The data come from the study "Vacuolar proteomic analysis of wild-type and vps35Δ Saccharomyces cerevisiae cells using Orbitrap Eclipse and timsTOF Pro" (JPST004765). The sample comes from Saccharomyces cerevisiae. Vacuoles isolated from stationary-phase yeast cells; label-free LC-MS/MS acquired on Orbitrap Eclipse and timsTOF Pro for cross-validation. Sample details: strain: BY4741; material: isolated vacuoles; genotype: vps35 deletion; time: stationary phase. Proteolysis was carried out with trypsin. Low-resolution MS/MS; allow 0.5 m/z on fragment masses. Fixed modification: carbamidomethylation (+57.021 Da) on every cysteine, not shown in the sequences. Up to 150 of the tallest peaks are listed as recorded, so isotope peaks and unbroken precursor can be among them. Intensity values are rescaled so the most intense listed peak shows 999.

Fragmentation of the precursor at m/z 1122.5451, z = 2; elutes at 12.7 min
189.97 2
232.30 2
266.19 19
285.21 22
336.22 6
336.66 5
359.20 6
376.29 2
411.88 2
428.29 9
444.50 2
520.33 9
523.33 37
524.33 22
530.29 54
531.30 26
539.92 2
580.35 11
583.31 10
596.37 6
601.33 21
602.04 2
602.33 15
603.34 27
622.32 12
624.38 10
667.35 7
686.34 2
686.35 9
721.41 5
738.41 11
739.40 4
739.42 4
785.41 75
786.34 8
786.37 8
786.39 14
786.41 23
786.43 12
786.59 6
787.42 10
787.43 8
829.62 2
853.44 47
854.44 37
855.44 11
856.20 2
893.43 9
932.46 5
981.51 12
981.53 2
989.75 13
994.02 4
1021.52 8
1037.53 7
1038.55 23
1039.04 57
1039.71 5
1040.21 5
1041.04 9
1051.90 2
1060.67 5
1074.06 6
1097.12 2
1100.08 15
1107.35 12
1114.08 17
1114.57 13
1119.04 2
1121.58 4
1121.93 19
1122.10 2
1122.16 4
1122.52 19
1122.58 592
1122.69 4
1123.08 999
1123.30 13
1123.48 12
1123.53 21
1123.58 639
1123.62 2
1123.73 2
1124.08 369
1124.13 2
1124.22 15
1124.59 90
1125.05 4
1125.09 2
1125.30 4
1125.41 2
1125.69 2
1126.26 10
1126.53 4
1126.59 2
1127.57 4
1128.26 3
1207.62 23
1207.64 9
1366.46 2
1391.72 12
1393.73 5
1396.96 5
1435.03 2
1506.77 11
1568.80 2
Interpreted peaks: {"530.29": "y4", "601.33": "y5", "785.41": "y7", "981.51": "y9", "1207.62": "y11", "1391.72": "y13", "1506.77": "y14", "1038.55": "y20^2", "1074.06": "y21^2", "266.19": "b3", "523.33": "b6", "624.38": "b7", "738.41": "b8", "853.44": "b9", "1037.53": "b11", "583.31": "y5-H2O", "336.22": "b4-NH3", "721.41": "b8-NH3", "932.46": "b10-H2O", "596.37": "a7", "739.40": "b8+i", "786.34": "y7+i"}
Proposed peptide: PAPSVATNDPSPEPVPSAPEER
Probability: 99%
Molecular formula: C96H150N26O36; Theoretical neutral mass: 2243.0706 Da; Mass error: +2.2 ppm; Share of listed intensity explained: 11%; Bond coverage: 12 of 21; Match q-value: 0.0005; Neutral mass: 2243.076 Da; Residues whose order the peaks leave open: S4-A6, P10-S11, P12-E13, P14-V15, P16-S17, P19-R22